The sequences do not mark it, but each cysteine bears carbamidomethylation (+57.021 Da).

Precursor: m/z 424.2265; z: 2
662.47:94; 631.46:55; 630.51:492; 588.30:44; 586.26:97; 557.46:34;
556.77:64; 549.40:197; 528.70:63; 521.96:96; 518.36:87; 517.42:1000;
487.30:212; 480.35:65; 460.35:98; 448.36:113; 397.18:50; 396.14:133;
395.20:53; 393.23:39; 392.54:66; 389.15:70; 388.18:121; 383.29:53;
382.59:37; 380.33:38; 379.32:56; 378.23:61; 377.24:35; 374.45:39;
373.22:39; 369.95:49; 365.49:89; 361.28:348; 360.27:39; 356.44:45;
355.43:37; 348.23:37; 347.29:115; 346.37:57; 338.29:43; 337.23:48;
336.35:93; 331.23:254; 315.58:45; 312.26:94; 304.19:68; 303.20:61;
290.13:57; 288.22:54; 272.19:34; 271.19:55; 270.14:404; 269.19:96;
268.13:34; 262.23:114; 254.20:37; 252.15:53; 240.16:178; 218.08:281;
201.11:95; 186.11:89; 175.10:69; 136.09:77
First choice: GCIGVVSR
Reliability: very high
Runners-up: none
Modifications: only the fixed ones | Theoretical neutral mass: 846.4382 Da | Mass error: +0.3 ppm | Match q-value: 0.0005 | From protein: Succinate--CoA ligase [ADP-forming] subunit alpha, mitochondrial (TCDM_08325, V5B829) | Protein positions: 153-160 | Stretches of unproven order: G1-C2
Fragment assignments:
* 175.10 = y1
* 218.08 = b2
* 262.23 = y2
* 303.20 = a3
* 331.23 = b3
* 360.27 = a4
* 361.28 = y3
* 388.18 = b4
* 460.35 = y4
* 487.30 = b5
* 517.42 = y5
* 518.36 = y5 13C
* 586.26 = b6
* 630.51 = y6
* 631.46 = y6 13C

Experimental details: Sample origin: Trypanosoma cruzi Dm28c. Affinity-purified proteins were run into 4–12% NuPAGE gel, silver-stained, excised and digested in-gel with trypsin; peptides were analysed by nano LC-MS/MS on C18 with an Orbitrap (data-dependent CID). Sample conditions: strain: Dm28c; treatment: pull-down bait TceIF4AIII. The digest was prepared with trypsin. Data acquired on LTQ Orbitrap XL ETD. Low-resolution MS/MS; allow 0.5 m/z on fragment masses.